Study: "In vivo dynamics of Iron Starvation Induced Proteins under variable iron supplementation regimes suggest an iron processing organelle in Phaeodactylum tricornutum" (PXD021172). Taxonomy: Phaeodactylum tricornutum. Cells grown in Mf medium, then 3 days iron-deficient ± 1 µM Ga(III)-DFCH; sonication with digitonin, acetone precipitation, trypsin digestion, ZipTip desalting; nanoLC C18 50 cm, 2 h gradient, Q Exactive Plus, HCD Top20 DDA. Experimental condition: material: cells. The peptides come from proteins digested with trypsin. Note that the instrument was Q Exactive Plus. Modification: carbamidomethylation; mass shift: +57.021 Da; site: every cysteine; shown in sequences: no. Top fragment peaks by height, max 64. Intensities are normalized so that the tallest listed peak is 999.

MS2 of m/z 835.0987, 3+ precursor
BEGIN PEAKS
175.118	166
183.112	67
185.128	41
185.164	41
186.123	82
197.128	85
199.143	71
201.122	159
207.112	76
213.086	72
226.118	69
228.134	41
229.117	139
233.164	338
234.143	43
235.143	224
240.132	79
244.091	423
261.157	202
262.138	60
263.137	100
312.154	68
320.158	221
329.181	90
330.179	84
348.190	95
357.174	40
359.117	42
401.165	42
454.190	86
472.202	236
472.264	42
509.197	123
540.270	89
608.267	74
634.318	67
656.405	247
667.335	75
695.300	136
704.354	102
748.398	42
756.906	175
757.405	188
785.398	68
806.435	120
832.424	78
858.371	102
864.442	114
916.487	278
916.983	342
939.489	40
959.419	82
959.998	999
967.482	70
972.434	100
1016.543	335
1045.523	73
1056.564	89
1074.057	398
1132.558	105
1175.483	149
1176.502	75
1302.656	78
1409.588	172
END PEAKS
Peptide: AGDLDISYGVAASARPTSDLASLPR
Chance of being right: 0.90
Chemical formula: C107H175N31O38 | Precursor error: +1.1 ppm | Matched intensity: 56% | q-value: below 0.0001 | Protein match: Gfo/Idh/MocA-like oxidoreductase N-terminal domain-containing protein (PHATRDRAFT_49287, B7GA38) | Species: Phaeodactylum tricornutum | Neutral mass: 2502.274 Da | Stretches of unproven order: A1-D3, Y8-G9, A11-R15, P16-D19, L20-P24
Assigned peaks:
| m/z | ion |
|---|---|
| 175.118 | y1 |
| 183.112 | internal-IS-H2O |
| 185.128 | internal-LA |
| 201.122 | internal-IS |
| 228.134 | y4-NH3++ |
| 229.117 | internal-DL |
| 244.091 | b3 |
| 320.158 | internal-YGV |
| 329.181 | a4 |
| 357.174 | b4 |
| 401.165 | internal-GDLD |
| 454.190 | b5-H2O |
| 472.202 | b5 |
| 656.405 | y6 |
| 748.398 | y15-NH3++ |
| 756.906 | y15++ |
| 757.405 | y15++ iso1 |
| 806.435 | y16++ |
| 916.487 | y18++ |
| 916.983 | y18++ iso1 |
| 959.998 | y19++ |
| 1016.543 | y20++ |
| 1056.564 | y10 |
| 1074.057 | y21++ |